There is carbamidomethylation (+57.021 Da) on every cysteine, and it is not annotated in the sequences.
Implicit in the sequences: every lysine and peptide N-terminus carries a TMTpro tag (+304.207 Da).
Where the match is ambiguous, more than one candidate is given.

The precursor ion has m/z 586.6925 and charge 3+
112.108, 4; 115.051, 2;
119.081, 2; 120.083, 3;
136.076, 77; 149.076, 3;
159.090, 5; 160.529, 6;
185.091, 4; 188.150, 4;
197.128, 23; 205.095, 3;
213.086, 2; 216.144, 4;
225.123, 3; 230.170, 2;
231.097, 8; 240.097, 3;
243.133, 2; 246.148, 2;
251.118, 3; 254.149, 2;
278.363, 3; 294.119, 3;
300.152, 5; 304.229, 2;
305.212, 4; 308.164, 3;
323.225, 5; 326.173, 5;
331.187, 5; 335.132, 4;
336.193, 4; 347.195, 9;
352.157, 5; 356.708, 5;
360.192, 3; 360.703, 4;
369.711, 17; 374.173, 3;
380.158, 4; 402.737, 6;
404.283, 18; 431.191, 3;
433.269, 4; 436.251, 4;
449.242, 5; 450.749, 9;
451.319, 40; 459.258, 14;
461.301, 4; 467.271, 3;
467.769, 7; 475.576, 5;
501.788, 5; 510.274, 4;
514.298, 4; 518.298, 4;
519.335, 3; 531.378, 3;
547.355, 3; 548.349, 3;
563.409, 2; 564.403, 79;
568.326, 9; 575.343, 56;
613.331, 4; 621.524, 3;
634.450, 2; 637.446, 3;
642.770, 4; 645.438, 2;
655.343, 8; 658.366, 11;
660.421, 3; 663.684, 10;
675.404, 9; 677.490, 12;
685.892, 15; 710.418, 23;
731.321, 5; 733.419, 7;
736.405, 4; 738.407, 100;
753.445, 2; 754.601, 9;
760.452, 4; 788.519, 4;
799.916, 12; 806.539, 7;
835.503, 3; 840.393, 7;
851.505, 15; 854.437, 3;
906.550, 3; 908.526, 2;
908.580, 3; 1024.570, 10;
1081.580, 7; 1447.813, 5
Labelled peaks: b4 at 738.407 | y2 at 564.403 | imm. Y at 136.076 | b3 at 575.343 | y1 at 451.319 | a4 at 710.418 | b1 at 404.283 | b5 at 851.505 | y3 at 677.490 | internal TE at 231.097 | b7 at 1081.580 | y4 at 806.539 | internal GNY at 335.132 | intact tag at 305.212 | b2 at 461.301 | y4-H2O at 788.519 | a3 at 547.355 | internal EL-H2O at 225.123 | internal EL at 243.133 | internal TE-H2O at 213.086
Candidate: VGNYLTELLK - 0.99
Chemical formula: C69[13C]14H138N14[15N]4O22
Calculated monoisotopic mass: 1757.0584 Da
Error: -1.6 ppm
Explained intensity: 53%
Bonds covered: 9 of 9
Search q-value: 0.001
From protein: Ethanolamine-phosphate phospho-lyase (ETNPPL, Q8TBG4)
Protein positions: 339-348
Species: Homo sapiens
Stretches of unproven order: none

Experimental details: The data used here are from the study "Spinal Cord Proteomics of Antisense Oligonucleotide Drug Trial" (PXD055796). Taxonomy: Homo sapiens. Sample details: run type: fraction series; material: spinal cord tissue; extract: high-pH reversed-phase peptide fraction; fraction: 24. The digesting enzyme was trypsin. Note that the data were acquired on Orbitrap Astral with HCD fragmentation.